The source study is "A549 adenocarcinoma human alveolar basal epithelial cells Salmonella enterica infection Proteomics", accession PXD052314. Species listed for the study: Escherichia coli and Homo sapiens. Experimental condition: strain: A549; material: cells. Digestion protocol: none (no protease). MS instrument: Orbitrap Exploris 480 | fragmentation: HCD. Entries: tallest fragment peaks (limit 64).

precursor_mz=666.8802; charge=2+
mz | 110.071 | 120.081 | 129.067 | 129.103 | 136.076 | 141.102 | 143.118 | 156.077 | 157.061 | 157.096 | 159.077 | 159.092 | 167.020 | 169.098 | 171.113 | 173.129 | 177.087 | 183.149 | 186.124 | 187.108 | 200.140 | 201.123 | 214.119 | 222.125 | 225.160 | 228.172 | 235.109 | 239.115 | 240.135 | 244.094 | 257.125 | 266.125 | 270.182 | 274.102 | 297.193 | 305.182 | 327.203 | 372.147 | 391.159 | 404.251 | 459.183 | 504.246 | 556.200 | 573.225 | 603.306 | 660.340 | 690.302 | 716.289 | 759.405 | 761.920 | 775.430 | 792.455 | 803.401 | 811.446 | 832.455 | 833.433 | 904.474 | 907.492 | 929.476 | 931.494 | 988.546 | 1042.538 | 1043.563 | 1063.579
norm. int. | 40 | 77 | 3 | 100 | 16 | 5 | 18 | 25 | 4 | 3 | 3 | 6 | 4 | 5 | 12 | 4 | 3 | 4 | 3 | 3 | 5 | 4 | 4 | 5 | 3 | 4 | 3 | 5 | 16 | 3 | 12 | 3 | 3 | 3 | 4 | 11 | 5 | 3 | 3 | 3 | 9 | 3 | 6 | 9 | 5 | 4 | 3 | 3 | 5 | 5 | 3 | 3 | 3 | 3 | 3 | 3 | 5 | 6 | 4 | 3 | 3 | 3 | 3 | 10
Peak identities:
ion	m/z
immonium F	120.081
a2+	143.118
y2-H2O+	159.077
b2+	171.113
y2+	177.087
b3+	270.182
y3+	305.182
b4+	327.203
internal DQF	391.159
y4+	404.251
internal DQFL	504.246
y7-NH3+	775.430
y7+	792.455
y8+	907.492
y9-H2O+	988.546
y10+	1063.579
Leading candidate: GLVGVDQFLVKTG (0.99)
Monoisotopic mass: 1331.7449 Da; Precursor mass error: +0.7 ppm; Backbone bonds with an ion: 8 of 12; From protein: Elongation factor 2 (EEF2, P13639); Residues: 471-483; Measured neutral mass: 1331.746 Da